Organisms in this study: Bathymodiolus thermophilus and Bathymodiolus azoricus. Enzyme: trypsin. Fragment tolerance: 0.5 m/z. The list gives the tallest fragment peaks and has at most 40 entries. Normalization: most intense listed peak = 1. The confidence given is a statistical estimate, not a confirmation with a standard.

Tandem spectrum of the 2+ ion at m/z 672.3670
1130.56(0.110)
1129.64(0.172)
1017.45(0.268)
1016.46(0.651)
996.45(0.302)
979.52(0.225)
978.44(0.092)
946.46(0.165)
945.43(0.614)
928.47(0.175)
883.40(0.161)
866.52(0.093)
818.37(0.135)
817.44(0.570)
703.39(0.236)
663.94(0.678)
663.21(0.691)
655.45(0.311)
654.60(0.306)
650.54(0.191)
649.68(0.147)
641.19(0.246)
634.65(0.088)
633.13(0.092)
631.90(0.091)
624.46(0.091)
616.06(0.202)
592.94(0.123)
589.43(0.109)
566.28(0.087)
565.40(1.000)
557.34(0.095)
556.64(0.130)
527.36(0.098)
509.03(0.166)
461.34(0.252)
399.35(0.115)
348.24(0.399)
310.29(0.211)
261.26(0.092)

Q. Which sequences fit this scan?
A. LTLAQNNQLSNK [confident]

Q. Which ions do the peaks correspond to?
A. 261.26 (y2) | 310.29 (b3-H2O) | 348.24 (y3) | 399.35 (b4) | 461.34 (y4) | 509.03 (y9^2) | 527.36 (b5) | 565.40 (y10^2) | 589.43 (y5) | 616.06 (y11^2) | 624.46 (b6-NH3) | 641.19 (b6) | 663.21 (parent-H2O^2) | 703.39 (y6) | 817.44 (y7) | 818.37 (y7 13C) | 866.52 (b8-NH3) | 883.40 (b8) | 928.47 (y8-NH3) | 945.43 (y8) | 946.46 (y8 13C) | 978.44 (b9-H2O) | 979.52 (b9-NH3) | 996.45 (b9) | 1016.46 (y9) | 1017.45 (y9 13C) | 1129.64 (y10) | 1130.56 (y10 13C)

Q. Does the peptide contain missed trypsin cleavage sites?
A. None present.

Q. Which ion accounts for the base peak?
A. m/z 565.40 corresponds to y10^2, i.e. the last 10 residues (LAQNNQLSNK), charge 2+.